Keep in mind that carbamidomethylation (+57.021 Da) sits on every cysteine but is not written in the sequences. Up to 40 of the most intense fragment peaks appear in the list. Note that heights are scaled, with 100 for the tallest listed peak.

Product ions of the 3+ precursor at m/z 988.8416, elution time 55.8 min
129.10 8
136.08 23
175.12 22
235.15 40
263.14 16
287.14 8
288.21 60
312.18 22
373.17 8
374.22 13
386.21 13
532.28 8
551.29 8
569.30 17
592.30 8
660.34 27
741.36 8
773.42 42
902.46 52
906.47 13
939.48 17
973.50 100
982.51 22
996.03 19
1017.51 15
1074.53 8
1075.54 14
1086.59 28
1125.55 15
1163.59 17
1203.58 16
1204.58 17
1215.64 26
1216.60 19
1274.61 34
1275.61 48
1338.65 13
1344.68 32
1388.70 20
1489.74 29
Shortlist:
#1 VYSELKWQEKNTLEEIAELQEDIR as its M+1 isotope - fairly high, 90%
PTMs: none
Formula: C131H207N33O45
Intensity explained: 71%
Bonds covered: 14 of 23
Protein match: Tektin-2 (TEKT2, Q9UIF3)
Protein's organism: Homo sapiens
Ion assignments: 136.08 is Y immonium | 175.12 is y1 | 235.15 is a2 | 263.14 is b2 | 288.21 is y2 | 386.21 is y3-17 | 532.28 is y4 | 592.30 is b5 | 660.34 is y5 | 773.42 is y6 | 902.46 is y7 | 906.47 is b7 | 939.48 is b15^2+ | 973.50 is y8 | 982.51 is precursor-18^3+ | 996.03 is b16^2+ | 1017.51 is b8-17 | 1086.59 is y9 | 1163.59 is b9 | 1215.64 is y10 | 1338.65 is b22^2+ | 1344.68 is y11 | 1388.70 is b11-17 | 1489.74 is b12-17

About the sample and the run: Material from Homo sapiens was analysed. Digestion protease: trypsin. Ions fragmented via HCD.